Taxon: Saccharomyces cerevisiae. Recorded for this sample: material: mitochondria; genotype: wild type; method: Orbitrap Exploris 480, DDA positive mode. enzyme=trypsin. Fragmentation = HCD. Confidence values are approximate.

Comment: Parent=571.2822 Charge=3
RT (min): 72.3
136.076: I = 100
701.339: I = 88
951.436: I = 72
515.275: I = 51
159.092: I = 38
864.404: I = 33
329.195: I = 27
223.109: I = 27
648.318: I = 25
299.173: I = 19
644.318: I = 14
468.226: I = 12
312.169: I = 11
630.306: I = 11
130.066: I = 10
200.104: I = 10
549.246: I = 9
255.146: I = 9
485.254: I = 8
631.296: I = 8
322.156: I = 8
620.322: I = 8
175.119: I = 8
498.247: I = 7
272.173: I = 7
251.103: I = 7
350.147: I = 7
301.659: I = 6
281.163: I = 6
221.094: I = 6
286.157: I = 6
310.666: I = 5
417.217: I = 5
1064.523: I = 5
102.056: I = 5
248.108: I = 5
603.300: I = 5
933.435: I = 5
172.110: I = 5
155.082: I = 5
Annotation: 175.12 y_1, 272.17 y_2, 329.20 y_3, 515.28 y_4, 644.32 y_5, 701.34 y_6, 864.40 y_7, 951.44 y_8, 1064.52 y_9, 200.10 b_2, 299.17 b_3, 485.25 b_4, 648.32 b_5, 255.15 y_2-NH3, 312.17 y_3-NH3, 498.25 y_4-NH3, 933.44 y_8-H2O, 281.16 b_3-H2O, 468.23 b_4-NH3, 630.31 b_5-H2O, 631.30 b_5-NH3, 172.11 a_2, 620.32 a_5, 155.08 internal-GP, 221.09 internal-YG, 223.11 internal-SY-CO, 251.10 internal-SY, 286.16 internal-VW, 102.06 imm(E), 136.08 imm(Y), 159.09 imm(W)
What it could be:
  QAVWYISYGEWGPR, 0.99
Modifications: none; Chemical formula: C82H110N20O21; Theoretical neutral mass: 1710.8154 Da; Error: +5.4 ppm; Bond coverage: 12 of 13; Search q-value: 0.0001; From protein: Cytochrome c oxidase subunit 5A, mitochondrial (COX5A, P00424); Order not shown by the fragments: Q1-A2